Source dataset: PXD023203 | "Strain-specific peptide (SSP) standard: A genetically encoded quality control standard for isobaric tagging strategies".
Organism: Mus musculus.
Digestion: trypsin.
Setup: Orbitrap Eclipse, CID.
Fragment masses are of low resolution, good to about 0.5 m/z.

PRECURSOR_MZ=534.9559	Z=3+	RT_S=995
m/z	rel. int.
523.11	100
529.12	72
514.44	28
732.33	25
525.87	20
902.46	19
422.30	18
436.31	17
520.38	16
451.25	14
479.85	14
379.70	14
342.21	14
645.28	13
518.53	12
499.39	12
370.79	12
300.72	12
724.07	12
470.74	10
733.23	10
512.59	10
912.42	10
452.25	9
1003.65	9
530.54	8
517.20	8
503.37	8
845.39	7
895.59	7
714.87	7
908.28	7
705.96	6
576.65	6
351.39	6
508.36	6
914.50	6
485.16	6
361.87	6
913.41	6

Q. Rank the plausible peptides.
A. (+304.21)-GHTTGLSLNNER [99%]

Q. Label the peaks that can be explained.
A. b3(2+) = 300.72; b4(2+) = 351.39; b5(2+) = 379.70; b6(2+) = 436.31; b7-H2O(2+) = 470.74; b7(2+) = 479.85; b2 = 499.39; parent-H2O(3+) = 529.12; y5 = 645.28; b11-H2O(2+) = 705.96; b11(2+) = 714.87; y6 = 732.33; y6 M+1 = 733.23; y7 = 845.39; y8 = 902.46; y9 = 1003.65

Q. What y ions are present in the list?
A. y5, y6, y7, y8 and y9.

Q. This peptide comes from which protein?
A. Microsomal triglyceride transfer protein large subunit (Mttp, O08601), residues 21 to 32.

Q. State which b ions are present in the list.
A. b2, b3, b4, b5, b6, b7 and b11.